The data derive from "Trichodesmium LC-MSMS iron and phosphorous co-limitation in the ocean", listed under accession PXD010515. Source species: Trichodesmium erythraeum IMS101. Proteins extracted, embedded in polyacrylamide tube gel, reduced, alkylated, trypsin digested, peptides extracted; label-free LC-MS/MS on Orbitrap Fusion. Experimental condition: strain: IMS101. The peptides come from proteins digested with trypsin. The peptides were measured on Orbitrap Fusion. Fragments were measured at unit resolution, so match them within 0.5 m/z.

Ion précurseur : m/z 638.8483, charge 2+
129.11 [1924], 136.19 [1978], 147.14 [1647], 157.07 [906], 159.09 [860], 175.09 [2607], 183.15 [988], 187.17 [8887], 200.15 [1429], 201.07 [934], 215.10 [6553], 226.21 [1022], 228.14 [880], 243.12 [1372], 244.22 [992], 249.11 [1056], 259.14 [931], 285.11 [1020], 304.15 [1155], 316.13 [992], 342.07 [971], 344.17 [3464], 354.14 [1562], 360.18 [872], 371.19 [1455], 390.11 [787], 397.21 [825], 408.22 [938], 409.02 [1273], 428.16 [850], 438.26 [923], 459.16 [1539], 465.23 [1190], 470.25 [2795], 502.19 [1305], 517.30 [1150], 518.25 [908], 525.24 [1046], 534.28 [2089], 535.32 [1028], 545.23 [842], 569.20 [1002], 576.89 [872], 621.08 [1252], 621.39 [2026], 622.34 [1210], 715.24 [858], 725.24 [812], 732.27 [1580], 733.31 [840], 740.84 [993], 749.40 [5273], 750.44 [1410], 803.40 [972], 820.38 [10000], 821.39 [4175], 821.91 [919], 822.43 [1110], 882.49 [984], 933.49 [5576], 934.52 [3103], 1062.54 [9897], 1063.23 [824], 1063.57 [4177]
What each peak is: 175.09 (y1 +R), 371.19 (y3 +PV), 534.28 (y4 +Y), 621.39 (y5 +S), 749.40 (y6 +Q), 820.38 (y7 +A), 933.49 (y8 +I), 1062.54 (y9 +E), 215.10 (b2 +TI), 344.17 (b3 +E), 157.07 (y1-H2O), 517.30 (y4-NH3), 803.40 (y7-NH3), 187.17 (a2), 316.13 (a3), 136.19 (immonium Y), 750.44 (y6 iso1), 821.39 (y7 iso1), 934.52 (y8 iso1)
Proposed peptides:
* TIEIAQSYPVR (99%)
Modified residues: none; Molecular formula: C57H93N15O18; Matched intensity: 58%; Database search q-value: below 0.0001; Organism: Trichodesmium erythraeum; Neutral mass: 1275.682 Da; Residues whose order the peaks leave open: T1-I2, P9-V10